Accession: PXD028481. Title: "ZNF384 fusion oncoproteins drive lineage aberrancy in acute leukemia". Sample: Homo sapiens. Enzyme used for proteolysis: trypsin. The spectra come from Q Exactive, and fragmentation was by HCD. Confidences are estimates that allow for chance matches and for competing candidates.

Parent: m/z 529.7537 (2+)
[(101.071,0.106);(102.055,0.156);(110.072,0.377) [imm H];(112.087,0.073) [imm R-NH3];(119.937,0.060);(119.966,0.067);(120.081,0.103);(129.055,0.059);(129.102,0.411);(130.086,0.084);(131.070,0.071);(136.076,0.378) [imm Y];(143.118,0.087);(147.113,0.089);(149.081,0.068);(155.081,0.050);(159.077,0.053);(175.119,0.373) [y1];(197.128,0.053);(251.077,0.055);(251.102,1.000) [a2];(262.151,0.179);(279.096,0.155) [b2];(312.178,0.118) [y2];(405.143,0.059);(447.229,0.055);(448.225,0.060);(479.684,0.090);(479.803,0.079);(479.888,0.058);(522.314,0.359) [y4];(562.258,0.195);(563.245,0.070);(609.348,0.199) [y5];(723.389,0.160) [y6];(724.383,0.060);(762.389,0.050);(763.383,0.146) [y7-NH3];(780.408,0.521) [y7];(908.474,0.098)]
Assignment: DYGNSPLHR (prob. 0.99)
Mods: none | Theoretical neutral mass: 1057.4941 Da | Intensity explained: 60% | Cleavages seen: 6 of 8 | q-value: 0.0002 | Protein match: Polypyrimidine tract-binding protein 1 (PTBP1, P26599) | Location: 455-463 | Measured neutral mass: 1057.493 Da